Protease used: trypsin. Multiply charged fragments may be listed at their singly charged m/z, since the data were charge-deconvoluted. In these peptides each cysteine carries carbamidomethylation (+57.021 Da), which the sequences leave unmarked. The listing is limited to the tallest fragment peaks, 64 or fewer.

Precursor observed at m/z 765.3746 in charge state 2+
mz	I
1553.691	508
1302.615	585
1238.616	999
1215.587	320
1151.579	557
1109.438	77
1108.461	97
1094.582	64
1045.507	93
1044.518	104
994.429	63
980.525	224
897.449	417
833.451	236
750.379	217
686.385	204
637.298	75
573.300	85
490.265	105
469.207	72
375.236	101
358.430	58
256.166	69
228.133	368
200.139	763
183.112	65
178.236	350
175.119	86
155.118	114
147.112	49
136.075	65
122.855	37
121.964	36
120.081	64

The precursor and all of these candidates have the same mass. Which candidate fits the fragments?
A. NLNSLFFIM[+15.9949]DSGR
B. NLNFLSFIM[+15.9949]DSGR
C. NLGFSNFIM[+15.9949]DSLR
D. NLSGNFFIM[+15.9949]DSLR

Select D (NLSGNFFIM[+15.9949]DSLR). Matched b and y ions stand at 3 for A, 3 for B, 8 for C and 10 for D.

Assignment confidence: 99%
Peak identities:
- imm. F, 120.081
- y_1, 175.119
- a_2, 200.139
- b_2, 228.133
- y_3, 375.236
- b_5-NH3, 469.207
- y_4, 490.265
- y_5-CH4SO, 573.300
- y_5, 637.298
- y_6-CH4SO, 686.385
- y_6, 750.379
- y_7-CH4SO, 833.451
- y_7, 897.449
- y_8-CH4SO, 980.525
- y_8, 1044.518
- y_10-CH4SO, 1151.579
- y_10, 1215.587
- y_11-CH4SO, 1238.616
- y_11, 1302.615